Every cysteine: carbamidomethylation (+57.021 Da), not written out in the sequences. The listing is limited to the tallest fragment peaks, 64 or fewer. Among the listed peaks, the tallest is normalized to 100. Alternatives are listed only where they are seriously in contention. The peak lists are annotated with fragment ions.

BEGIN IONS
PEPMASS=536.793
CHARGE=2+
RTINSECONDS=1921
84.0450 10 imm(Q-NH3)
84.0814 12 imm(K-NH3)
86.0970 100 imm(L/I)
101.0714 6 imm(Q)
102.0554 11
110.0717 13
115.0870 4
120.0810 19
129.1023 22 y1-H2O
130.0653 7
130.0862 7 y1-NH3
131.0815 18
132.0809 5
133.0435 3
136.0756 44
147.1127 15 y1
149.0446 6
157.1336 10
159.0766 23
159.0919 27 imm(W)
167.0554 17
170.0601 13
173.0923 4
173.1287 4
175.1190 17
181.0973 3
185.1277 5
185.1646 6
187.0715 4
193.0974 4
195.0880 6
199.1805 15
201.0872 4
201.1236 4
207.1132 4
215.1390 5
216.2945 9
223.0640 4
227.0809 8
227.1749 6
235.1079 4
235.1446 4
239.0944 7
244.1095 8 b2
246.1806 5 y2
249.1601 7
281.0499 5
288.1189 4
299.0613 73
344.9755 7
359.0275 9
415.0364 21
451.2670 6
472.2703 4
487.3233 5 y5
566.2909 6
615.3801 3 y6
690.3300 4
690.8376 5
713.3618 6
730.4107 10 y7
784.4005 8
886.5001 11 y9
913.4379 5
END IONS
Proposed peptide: WGVDQAGIVK
Estimated probability: 99%
Elemental formula: C49H77N13O14; Calculated monoisotopic mass: 1071.5713 Da; Explained intensity: 33%; Cleavages seen: 7 of 9; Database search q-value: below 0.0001; Protein: Alanine--tRNA ligase (QR46_0710, A0A132NYX9); Location: 805-814; Species: Giardia duodenalis; Precursor neutral mass: 1071.571 Da; Stretches of unproven order: A6-I8

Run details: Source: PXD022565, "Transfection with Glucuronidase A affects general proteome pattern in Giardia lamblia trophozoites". The sample under study is from Giardia duodenalis assemblage B. The study tests how stable transfection with a plasmid expressing a foreign gene (E. coli glucuronidase A, GusA, with a puromycin resistance marker) changes the whole proteome of Giardia lamblia WBC6 trophozoites. Untransfected and GusA-transfected trophozoites were compared by label-free shotgun proteomics with three biological replicates each and three repeat injections. Recorded for this sample: strain: WBC6; material: trophozoites; genotype: wild type (untransfected); medium: modified TYI-S-33. For digestion, trypsin was used. Mass spectrometer: Q Exactive HF. Fragmentation method: HCD.